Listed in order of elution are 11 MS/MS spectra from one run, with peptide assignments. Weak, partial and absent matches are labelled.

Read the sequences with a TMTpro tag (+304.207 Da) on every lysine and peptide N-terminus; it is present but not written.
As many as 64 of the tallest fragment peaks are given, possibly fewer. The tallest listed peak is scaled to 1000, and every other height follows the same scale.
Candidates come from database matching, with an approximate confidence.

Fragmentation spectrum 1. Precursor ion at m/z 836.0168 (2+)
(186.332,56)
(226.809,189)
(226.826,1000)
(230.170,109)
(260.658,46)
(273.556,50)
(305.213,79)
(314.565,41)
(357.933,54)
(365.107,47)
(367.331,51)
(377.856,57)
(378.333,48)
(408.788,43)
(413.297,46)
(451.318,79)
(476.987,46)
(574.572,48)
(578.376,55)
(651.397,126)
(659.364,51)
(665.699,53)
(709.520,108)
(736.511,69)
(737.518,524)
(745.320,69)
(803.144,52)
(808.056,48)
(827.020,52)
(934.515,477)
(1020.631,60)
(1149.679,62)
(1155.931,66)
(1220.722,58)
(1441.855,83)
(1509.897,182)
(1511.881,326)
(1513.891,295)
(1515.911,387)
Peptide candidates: {"KPADEAK": "moderate"}
Precursor neutral mass: 1670.019 Da
Ion assignments: 451.32 y1, 651.40 y3, 934.52 y6, 737.52 b1, 1020.63 b4, 1149.68 b5, 1220.72 b6, 709.52 a1, 827.02 precursor-H2O++, 305.21 whole tag

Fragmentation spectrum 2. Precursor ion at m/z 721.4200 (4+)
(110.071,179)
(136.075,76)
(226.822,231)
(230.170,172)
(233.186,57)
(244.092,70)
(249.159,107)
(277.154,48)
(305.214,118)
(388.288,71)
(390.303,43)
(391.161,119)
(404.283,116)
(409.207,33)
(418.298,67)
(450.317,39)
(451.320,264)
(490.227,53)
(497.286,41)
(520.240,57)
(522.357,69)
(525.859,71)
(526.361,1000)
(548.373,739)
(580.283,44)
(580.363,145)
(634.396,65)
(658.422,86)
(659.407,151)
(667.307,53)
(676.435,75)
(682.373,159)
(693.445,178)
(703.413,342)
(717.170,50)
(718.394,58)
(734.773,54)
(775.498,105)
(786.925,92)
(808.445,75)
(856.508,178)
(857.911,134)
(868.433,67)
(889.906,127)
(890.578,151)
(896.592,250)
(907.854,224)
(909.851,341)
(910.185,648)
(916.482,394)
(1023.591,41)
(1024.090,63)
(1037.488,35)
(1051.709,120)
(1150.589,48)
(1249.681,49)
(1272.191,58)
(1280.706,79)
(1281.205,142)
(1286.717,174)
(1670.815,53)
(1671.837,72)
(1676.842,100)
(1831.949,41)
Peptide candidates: {"VYDGESLKDTDPKAK": "very strong"}
Precursor mass error: -1.2 ppm; Bond coverage: 7 of 14; Precursor neutral mass: 2881.651 Da; Order taken from the database: Y2-D3, G4-E5, S6-D9, T10-D11, P12-K13
Ion assignments: 451.32 y1, 522.36 y2, 1051.71 y4, 526.36 y4++, 634.40 y6++, 404.28 b1, 682.37 b3, 868.43 b5, 808.45 b9++, 1831.95 b11, 916.48 b11++, 717.17 precursor-NH3++++, 136.08 imm Y, 305.21 whole tag

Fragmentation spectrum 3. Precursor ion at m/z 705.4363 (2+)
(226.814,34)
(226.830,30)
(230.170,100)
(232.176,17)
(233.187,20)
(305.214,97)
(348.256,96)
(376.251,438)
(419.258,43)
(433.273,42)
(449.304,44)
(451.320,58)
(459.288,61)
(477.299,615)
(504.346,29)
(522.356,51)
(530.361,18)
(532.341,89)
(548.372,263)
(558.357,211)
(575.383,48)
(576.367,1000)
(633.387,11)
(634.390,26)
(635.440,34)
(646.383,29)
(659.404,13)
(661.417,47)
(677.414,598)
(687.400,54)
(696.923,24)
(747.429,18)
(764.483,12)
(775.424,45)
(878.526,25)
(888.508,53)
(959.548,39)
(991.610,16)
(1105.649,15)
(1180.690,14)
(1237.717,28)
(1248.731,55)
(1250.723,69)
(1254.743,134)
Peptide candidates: {"NLNELAK": "strong"}
Precursor mass error: +3.2 ppm; Bond coverage: 6 of 6; Precursor neutral mass: 1408.858 Da; Order taken from the database: none
Ion assignments: 451.32 y1, 522.36 y2, 635.44 y3, 764.48 y4, 878.53 y5, 991.61 y6, 419.26 b1, 532.34 b2, 646.38 b3, 775.42 b4, 888.51 b5, 959.55 b6, 504.35 a2, 747.43 a4, 696.92 precursor-NH3++, 305.21 whole tag

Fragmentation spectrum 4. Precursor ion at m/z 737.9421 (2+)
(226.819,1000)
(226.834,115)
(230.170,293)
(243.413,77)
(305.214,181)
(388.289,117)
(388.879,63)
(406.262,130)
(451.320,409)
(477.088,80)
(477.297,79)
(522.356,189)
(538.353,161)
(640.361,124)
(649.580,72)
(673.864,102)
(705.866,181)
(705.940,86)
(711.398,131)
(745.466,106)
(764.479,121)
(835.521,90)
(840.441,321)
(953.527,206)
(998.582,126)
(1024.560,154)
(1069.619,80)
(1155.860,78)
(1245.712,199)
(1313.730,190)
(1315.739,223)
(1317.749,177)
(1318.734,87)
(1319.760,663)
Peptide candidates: {"TAYAELAK": "very strong"}
Precursor mass error: +0.6 ppm; Bond coverage: 7 of 7; Precursor neutral mass: 1473.870 Da; Order taken from the database: none
Ion assignments: 451.32 y1, 522.36 y2, 764.48 y4, 835.52 y5, 998.58 y6, 1069.62 y7, 406.26 b1, 477.30 b2, 640.36 b3, 711.40 b4, 840.44 b5, 953.53 b6, 1024.56 b7, 305.21 whole tag

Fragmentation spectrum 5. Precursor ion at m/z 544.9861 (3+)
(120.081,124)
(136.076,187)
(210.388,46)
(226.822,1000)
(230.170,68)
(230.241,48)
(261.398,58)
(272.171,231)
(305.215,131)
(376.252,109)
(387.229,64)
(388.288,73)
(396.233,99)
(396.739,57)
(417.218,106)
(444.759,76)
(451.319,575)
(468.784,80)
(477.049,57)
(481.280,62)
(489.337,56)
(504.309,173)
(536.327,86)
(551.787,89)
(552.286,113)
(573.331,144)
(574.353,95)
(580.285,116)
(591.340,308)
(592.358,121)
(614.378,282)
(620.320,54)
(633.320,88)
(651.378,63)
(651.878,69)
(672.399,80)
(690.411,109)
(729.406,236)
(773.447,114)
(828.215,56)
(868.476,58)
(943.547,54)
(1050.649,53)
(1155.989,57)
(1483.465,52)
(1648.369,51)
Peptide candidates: {"AQSVTLDYK": "very strong"}
Precursor mass error: -0.9 ppm; Bond coverage: 7 of 8; Precursor neutral mass: 1631.936 Da; Order taken from the database: T5-L6
Ion assignments: 451.32 y1, 614.38 y2, 729.41 y3, 943.55 y5, 376.25 b1, 504.31 b2, 591.34 b3, 690.41 b4, 573.33 b3-H2O, 672.40 b4-H2O, 773.45 b5-H2O, 136.08 imm Y, 305.22 whole tag

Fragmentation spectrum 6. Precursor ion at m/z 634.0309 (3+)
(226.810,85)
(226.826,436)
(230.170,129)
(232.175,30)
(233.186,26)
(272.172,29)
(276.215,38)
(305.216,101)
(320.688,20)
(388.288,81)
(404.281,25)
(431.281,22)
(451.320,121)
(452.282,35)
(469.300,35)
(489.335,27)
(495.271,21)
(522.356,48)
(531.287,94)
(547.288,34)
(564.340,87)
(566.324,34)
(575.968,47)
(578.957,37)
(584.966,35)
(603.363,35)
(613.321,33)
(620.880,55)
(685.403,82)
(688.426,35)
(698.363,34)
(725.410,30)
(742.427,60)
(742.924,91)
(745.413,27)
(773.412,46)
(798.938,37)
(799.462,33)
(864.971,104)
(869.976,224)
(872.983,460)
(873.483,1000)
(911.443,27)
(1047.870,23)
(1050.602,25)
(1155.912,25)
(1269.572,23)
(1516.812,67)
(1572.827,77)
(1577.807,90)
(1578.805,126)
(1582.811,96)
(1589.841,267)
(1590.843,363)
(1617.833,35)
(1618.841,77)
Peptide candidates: {"FNEKLENIER": "strong"}
Precursor mass error: -0.1 ppm; Bond coverage: 7 of 9; Precursor neutral mass: 1899.071 Da; Order taken from the database: I8-R10
Ion assignments: 531.29 y4, 773.41 y6, 603.36 y7++, 452.28 b1, 566.32 b2, 564.34 b4++, 620.88 b5++, 685.40 b6++, 742.43 b7++, 305.22 whole tag, 742.92 b7++ isotope

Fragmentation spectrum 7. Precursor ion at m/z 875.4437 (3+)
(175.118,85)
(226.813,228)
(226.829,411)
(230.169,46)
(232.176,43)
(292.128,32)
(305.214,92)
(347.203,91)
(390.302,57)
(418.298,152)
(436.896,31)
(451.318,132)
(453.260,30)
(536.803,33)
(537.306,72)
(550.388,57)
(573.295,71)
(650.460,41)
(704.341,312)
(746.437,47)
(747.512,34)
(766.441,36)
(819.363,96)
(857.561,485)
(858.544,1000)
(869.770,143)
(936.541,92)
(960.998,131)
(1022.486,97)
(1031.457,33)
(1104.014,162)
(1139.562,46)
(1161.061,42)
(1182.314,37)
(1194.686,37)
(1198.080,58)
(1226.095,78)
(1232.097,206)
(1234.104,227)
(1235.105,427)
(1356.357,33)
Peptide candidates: {"IYGQAVHFVNTRDDMPEATR": "very strong"}
Precursor mass error: -1.7 ppm; Bond coverage: 10 of 19; Precursor neutral mass: 2623.309 Da; Order taken from the database: G3-Q4, A5-V6, F8-D13, P16-E17, A18-T19
Ion assignments: 175.12 y1, 347.20 y3, 573.30 y5, 704.34 y6, 819.36 y7, 1022.49 y18++, 1104.01 y19++, 418.30 b1, 766.44 b4, 936.54 b6, 537.31 b7++, 961.00 b14++, 1139.56 b17++, 390.30 a1, 869.77 precursor-NH3+++, 305.21 whole tag

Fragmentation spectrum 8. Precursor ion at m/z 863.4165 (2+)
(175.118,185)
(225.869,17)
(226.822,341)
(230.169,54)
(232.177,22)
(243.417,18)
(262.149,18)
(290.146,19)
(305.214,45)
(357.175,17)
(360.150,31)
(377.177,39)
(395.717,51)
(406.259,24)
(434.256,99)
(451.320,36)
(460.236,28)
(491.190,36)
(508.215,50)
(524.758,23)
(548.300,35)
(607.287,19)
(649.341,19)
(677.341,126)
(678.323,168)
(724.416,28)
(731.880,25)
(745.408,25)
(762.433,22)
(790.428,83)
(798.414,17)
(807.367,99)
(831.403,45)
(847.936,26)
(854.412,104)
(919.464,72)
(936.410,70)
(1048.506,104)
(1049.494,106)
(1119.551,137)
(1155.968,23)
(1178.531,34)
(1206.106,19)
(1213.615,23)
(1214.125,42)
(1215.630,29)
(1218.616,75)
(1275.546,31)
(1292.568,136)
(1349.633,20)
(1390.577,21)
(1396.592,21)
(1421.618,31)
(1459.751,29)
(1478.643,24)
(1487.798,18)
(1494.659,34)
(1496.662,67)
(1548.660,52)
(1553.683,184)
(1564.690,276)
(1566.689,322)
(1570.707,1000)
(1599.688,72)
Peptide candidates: {"ENELEEAVMSDR": "very strong"}
Precursor mass error: -1.6 ppm; Bond coverage: 11 of 11; Precursor neutral mass: 1724.818 Da; Order taken from the database: none
Ion assignments: 175.12 y1, 290.15 y2, 377.18 y3, 508.22 y4, 607.29 y5, 678.32 y6, 807.37 y7, 936.41 y8, 1049.49 y9, 1178.53 y10, 1292.57 y11, 434.26 b1, 548.30 b2, 677.34 b3, 790.43 b4, 919.46 b5, 1048.51 b6, 1119.55 b7, 1218.62 b8, 360.15 y3-NH3, 491.19 y4-NH3, 1275.55 y11-NH3, 406.26 a1, 649.34 a3, 762.43 a4, 854.41 precursor-H2O++, 357.18 int. NEL, 305.21 whole tag

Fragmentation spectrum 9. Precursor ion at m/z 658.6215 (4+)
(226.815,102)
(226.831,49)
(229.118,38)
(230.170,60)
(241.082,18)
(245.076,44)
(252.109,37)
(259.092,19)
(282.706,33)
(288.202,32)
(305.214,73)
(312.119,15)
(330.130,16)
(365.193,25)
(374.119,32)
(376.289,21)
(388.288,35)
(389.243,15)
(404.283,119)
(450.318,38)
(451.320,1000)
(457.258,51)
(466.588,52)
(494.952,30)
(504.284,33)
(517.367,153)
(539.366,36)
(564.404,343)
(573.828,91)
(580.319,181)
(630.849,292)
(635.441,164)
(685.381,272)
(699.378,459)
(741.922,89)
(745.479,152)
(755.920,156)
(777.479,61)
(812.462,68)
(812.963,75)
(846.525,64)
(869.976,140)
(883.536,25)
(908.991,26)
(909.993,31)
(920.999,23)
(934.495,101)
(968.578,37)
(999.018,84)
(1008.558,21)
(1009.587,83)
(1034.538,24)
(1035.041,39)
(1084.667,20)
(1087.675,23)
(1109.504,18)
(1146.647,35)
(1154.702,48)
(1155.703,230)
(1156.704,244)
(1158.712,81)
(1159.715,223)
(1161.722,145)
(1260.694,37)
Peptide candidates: {"VIIDTYHNHILDEEAIK": "very strong"}
Precursor mass error: +0.2 ppm; Bond coverage: 15 of 16; Precursor neutral mass: 2630.457 Da; Order taken from the database: I3-D4
Ion assignments: 451.32 y1, 564.40 y2, 282.71 y2++, 635.44 y3, 1008.56 y6, 404.28 b1, 517.37 b2, 745.48 b4, 846.53 b5, 1009.59 b6, 1146.65 b7, 573.83 b7++, 1260.69 b8, 630.85 b8++, 699.38 b9++, 466.59 b9+++, 755.92 b10++, 504.28 b10+++, 812.46 b11++, 869.98 b12++, 580.32 b12+++, 934.50 b13++, 999.02 b14++, 1034.54 b15++, 376.29 a1, 229.12 int. ID, 241.08 int. EE-H2O, 245.08 int. DE, 252.11 int. HN, 259.09 int. EE, 312.12 int. EEA-H2O, 330.13 int. EEA, 365.19 int. NHI, 374.12 int. DEE, 305.21 whole tag, 812.96 b11++ isotope, 1035.04 b15++ isotope

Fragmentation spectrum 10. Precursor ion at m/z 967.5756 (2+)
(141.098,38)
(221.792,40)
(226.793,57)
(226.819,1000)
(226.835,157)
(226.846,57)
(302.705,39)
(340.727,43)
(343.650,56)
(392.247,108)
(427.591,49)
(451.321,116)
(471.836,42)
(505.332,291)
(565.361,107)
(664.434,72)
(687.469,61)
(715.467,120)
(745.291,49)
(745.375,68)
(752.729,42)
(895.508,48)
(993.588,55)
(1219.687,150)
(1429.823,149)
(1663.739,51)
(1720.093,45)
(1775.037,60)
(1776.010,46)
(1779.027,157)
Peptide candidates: {"SLPLPESELVNK": "very strong"}
Precursor mass error: -0.8 ppm; Bond coverage: 7 of 11; Precursor neutral mass: 1933.137 Da; Order taken from the database: P3-L4, P5-E6, S7-L9
Ion assignments: 451.32 y1, 565.36 y2, 664.43 y3, 993.59 y6, 1219.69 y8, 1429.82 y10, 392.25 b1, 505.33 b2, 715.47 b4, 687.47 a4

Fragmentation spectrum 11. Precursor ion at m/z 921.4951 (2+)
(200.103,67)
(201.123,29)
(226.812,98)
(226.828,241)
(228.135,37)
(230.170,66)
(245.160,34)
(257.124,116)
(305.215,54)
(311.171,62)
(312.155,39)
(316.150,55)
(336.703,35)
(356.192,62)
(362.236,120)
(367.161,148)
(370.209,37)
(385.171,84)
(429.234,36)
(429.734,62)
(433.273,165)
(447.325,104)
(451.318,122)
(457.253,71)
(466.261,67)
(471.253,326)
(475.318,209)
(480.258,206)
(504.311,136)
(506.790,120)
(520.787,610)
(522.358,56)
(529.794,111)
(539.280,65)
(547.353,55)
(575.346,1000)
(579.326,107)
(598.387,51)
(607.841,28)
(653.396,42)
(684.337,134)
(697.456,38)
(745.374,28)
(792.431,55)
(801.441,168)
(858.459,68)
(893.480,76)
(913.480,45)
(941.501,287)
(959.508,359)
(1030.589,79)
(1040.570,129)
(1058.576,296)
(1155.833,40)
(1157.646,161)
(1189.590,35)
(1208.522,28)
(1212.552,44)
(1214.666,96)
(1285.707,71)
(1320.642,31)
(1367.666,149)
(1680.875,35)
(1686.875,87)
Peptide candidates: {"GLPPEMMEMAK": "strong"}
Precursor mass error: +0.6 ppm; Bond coverage: 6 of 10; Precursor neutral mass: 1840.976 Da; Order taken from the database: P3-M6, M7-E8
Ion assignments: 451.32 y1, 522.36 y2, 653.40 y3, 913.48 y5, 1367.67 y9, 684.34 y9++, 362.24 b1, 475.32 b2, 1189.59 b8, 1320.64 b9, 447.33 a2, 305.22 whole tag

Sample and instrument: Proteins were subjected to digestion with trypsin. Instrument for these spectra: Orbitrap Fusion Lumos.